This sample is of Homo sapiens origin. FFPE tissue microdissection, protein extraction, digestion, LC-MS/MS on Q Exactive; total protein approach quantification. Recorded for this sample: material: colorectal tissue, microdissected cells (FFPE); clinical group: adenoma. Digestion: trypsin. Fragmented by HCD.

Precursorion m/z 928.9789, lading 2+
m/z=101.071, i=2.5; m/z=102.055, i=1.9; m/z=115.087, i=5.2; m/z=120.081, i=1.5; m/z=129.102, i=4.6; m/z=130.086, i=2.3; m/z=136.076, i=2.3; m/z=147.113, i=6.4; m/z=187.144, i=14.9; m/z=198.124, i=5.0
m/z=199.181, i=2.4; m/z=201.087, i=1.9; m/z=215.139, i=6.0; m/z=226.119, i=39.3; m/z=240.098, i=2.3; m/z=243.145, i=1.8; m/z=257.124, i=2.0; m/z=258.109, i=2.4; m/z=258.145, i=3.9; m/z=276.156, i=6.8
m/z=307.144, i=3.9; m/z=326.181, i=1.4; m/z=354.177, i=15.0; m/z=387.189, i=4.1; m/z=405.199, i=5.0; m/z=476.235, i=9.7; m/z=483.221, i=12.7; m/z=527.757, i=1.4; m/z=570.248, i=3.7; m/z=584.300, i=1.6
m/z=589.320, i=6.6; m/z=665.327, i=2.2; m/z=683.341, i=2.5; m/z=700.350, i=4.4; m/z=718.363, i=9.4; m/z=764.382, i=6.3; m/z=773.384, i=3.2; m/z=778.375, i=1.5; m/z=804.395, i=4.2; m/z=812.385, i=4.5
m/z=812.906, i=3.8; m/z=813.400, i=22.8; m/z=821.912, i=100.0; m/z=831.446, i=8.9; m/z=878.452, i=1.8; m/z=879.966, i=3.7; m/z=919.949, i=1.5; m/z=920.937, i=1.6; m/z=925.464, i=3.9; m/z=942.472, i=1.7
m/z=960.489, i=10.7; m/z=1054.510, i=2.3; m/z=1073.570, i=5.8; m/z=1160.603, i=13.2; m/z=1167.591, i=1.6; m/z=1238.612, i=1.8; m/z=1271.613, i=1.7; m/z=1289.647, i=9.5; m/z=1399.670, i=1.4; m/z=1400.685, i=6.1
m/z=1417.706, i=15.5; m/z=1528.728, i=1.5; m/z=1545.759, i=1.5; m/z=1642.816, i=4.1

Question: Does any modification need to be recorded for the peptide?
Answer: No.

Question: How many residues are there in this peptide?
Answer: Number of residues: 16.

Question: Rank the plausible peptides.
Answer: TLPQQESLEIELAEEK
Match probability: 99%
Not ruled out: nothing close

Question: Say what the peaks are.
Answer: 101.071 imm(Q), 102.055 imm(E), 129.102 y1-H2O, 130.086 y1-NH3, 147.113 y1, 187.144 a2, 198.124 PQ-CO internal, 201.087 AE internal, 215.139 b2, 226.119 PQ internal, 240.098 QE-H2O internal, 257.124 QQ internal, 258.109 QE internal, 258.145 y2-H2O, 276.156 y2, 354.177 PQQ internal, 387.189 y3-H2O, 405.199 y3, 476.235 y4, 483.221 PQQE internal, 570.248 PQQES internal, 589.320 y5, 683.341 PQQESL internal, 700.350 y6-H2O, 718.363 y6, 764.382 y13-H2O^2, 773.384 y13^2, 812.906 y14-H2O^2, 813.400 y14-NH3^2, 821.912 y14^2, 831.446 y7, 878.452 y15^2, 942.472 y8-H2O, 960.489 y8, 1073.570 y9, 1160.603 y10, 1289.647 y11, 1400.685 y12-NH3, 1417.706 y12, 1528.728 y13-NH3, 1545.759 y13, 1642.816 y14

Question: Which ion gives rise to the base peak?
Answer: m/z 821.912 = y14^2; the last 14 residues (PQQESLEIELAEEK), charge 2+.

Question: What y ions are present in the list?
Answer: y1, y2, y3, y4, y5, y6, y7, y8, y9, y10, y11, y12, y13, y14 and y15.

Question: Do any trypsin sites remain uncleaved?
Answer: No, none.

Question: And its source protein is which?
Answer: F-actin-uncapping protein LRRC16A (CARMIL1, Q5VZK9), residues 874 to 889.